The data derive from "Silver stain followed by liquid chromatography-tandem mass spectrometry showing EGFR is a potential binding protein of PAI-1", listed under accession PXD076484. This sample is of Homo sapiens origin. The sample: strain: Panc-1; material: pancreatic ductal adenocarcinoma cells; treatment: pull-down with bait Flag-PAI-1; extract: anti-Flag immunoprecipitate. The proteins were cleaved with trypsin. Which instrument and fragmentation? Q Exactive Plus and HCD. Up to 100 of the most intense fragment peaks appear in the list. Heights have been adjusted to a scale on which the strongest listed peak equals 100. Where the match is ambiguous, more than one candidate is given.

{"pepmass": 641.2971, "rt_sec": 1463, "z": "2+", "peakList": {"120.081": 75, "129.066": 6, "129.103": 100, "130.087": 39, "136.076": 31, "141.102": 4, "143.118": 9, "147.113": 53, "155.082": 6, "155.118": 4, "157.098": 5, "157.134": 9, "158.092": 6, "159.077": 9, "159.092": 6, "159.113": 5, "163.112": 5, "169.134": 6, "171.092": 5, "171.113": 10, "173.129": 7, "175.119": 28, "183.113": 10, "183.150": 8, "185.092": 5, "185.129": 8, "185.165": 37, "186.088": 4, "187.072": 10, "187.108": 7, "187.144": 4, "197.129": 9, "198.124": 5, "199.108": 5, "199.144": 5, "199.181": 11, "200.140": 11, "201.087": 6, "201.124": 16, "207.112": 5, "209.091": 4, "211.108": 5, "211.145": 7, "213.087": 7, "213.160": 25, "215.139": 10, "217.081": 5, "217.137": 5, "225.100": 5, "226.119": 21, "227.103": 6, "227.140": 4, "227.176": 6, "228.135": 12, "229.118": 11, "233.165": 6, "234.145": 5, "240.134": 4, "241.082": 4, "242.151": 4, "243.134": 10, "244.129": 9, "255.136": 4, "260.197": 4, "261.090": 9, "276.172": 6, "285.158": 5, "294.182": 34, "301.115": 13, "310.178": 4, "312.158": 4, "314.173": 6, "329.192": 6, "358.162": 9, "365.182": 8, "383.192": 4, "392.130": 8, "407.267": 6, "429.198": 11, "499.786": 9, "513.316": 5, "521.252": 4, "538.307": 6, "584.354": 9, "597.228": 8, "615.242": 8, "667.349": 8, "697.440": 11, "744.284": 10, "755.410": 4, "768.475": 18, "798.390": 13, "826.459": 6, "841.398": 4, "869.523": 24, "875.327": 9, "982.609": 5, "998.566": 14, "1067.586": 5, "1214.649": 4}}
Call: (pyro)-QEDKMEMLFK (99%)
Elemental formula: C56H88N12O18S2; Monoisotopic mass: 1280.5781 Da; Intensity explained: 36%; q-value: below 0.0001; Protein match: Protein transport protein Sec24C (SEC24C, P53992); Protein's organism: Homo sapiens; Observed mass: 1280.580 Da
Matched peaks:
  147.113 y1
  294.182 y2
  407.267 y3
  538.307 y4
  667.349 y5
  798.390 y6
  241.082 b2
  615.242 b5
  744.284 b6
  875.327 b7
  129.103 y1-H2O
  130.087 y1-NH3
  276.172 y2-H2O
  597.228 b5-H2O
  213.087 a2
  392.130 int(MEM)
  120.081 imm F
Apparently also in the isolation window: DANLTALAAIGPR (2+, m/z 641.86): y1 175.119, b2 187.072, b3 301.115, y3 329.192, y5 513.316, y6 584.354, y7 697.440, y8 768.475, y9 869.523, y10 982.609